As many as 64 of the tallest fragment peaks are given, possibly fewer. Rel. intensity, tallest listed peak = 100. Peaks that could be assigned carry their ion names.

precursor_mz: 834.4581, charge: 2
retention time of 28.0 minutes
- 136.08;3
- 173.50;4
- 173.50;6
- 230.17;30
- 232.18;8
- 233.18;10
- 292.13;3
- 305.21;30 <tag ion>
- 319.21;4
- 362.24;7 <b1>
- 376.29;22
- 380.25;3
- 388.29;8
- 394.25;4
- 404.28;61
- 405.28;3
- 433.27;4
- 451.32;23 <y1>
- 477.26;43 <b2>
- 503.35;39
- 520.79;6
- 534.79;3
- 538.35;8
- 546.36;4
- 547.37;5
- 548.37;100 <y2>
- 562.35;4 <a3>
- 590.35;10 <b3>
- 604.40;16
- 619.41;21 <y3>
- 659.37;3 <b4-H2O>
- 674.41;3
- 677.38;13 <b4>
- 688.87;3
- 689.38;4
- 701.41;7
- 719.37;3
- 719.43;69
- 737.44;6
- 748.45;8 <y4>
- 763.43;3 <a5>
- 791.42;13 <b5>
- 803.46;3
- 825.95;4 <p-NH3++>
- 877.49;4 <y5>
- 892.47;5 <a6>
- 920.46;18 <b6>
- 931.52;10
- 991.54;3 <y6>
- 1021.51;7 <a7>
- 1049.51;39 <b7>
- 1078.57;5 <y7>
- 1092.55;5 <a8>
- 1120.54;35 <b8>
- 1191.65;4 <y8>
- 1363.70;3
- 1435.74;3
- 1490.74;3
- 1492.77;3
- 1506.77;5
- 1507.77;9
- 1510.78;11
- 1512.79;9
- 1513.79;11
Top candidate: [TMTpro]-GDLSNEEAPK[TMTpro]
Match probability: 0.99
PTMs: a TMTpro tag on the N-terminus and a TMTpro tag on K10 | Chemical formula: C59[13C]14H120N14[15N]4O25 | Monoisotopic mass: 1666.9023 Da | Matched intensity: 49% | Bond coverage: 9 of 9

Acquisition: The sample was sourced from Rattus norvegicus. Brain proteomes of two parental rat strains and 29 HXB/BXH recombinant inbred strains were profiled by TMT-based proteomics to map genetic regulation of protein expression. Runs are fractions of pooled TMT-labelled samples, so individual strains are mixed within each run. Sample details: material: whole brain. The protease here was trypsin. Acquired on Orbitrap Fusion with HCD.